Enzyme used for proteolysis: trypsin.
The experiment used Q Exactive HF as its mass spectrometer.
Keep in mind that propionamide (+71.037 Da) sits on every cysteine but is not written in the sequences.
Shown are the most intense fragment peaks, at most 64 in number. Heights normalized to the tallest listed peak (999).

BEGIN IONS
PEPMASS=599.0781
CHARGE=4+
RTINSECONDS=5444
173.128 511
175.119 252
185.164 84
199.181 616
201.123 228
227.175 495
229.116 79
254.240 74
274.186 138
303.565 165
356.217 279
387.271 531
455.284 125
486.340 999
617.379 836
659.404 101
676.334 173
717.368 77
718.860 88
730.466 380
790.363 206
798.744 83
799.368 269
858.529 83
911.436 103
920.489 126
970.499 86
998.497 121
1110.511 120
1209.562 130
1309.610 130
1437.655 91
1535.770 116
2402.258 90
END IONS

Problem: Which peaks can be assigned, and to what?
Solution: 175.119: y1 +R, 274.186: y2 +V, 387.271: y3 +L, 486.340: y4 +V, 617.379: y5 +M, 730.466: y6 +L, 858.529: y7 +Q, 920.489: y16(2+), 227.175: b2 +LL, 356.217: b3 +E, 455.284: b4 +V, 676.334: b12(2+), 1535.770: b14 +IA, 199.181: a2, 201.123: internal EV-CO, 229.116: internal EV

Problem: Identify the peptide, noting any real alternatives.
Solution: LLEVVDDMLAHDIAQLMVLVR [confident]

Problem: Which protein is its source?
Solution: EH domain containing 3 (EHD3, A5D7E1), residues 378 to 398.

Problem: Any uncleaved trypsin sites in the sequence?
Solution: None present.

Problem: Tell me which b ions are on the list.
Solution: b2, b3, b4, b12 and b14.